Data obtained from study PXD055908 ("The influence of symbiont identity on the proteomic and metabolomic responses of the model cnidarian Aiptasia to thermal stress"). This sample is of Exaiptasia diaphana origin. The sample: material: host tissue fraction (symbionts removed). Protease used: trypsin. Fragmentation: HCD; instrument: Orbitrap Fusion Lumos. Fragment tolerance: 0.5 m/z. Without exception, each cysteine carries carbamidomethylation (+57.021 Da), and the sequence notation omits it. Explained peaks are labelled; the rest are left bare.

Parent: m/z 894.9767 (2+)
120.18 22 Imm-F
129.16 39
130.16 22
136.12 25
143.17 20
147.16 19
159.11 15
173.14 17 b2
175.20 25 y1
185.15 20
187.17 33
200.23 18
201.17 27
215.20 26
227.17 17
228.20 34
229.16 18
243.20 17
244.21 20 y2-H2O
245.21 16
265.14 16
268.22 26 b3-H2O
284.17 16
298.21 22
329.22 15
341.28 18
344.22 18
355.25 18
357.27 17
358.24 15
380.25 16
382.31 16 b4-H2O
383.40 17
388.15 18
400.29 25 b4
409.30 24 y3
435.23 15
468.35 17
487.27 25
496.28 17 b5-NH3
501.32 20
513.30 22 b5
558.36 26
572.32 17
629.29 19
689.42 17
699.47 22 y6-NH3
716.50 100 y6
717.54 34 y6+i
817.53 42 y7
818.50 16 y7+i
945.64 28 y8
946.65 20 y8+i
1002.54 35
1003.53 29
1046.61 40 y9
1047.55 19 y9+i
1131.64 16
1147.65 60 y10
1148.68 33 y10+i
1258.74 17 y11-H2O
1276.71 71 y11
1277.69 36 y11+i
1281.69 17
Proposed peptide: ATINIETTQTPPIFSR 0.99
PTMs: none
Chemical formula: C79H129N21O26
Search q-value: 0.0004
Residues the ladder does not order: A1-T2, I3-N4, P11-I13, F14-S15